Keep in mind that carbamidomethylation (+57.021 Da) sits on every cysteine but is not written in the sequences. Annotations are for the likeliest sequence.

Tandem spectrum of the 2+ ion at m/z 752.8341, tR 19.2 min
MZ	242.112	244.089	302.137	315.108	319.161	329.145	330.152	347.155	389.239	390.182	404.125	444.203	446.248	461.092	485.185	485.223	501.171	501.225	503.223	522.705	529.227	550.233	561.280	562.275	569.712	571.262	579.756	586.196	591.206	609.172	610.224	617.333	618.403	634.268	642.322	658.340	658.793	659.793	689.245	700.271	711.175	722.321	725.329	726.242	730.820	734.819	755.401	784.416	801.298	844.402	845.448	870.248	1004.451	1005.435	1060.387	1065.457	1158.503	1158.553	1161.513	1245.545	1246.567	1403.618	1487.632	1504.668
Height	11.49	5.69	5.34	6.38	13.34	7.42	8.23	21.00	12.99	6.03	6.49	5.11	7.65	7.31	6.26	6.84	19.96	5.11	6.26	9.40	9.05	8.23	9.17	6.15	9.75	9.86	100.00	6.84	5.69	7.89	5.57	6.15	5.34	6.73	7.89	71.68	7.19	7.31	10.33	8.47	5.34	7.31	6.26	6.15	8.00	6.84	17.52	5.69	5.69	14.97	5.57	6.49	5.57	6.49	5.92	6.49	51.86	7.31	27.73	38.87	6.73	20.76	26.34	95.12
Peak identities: 242.112: b3-H2O; 315.108: PGC internal; 319.161: a4; 329.145: b4-H2O; 347.155: b4; 389.239: y3; 404.125: GCGE internal; 444.203: b5; 501.225: b6; 561.280: y5; 579.756: y11++; 658.340: y6; 658.793: y13++; 700.271: b8-H2O; 844.402: y8; 1158.503: y11; 1245.545: y12; 1403.618: y14
Peptide candidates:
1) TSASPGCGEPN[+0.9840]GELK (confidence 90%)
Chemical formula: C60H97N17O26S
Precursor mass error: +1.7 ppm
Cleavages seen: 10 of 14
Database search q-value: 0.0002
Protein: Peptidoglycan-associated outer membrane lipoprotein (CCNA_00784, A0A0H3C7T2)
Protein positions: 112-126
Residues the ladder does not order: G8-E9, N11-G12, E13-K15

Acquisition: Organism of origin: Caulobacter vibrioides NA1000. The study examines how Caulobacter vibrioides delivers copper to its aa3-type and cbb3-type cytochrome c oxidases, including the roles of the FixI ATPase, the PccA chaperone, CtaG and the outer membrane receptor TccA. Label-free proteomics compared whole-cell proteomes of wild type and Cu-trafficking or oxidase mutants, and of cells grown aerobically or microaerobically in PYE medium. Sample conditions: strain: NA1000; material: whole cells. Digestion of the proteins employed trypsin. The peptides were measured on timsTOF Pro.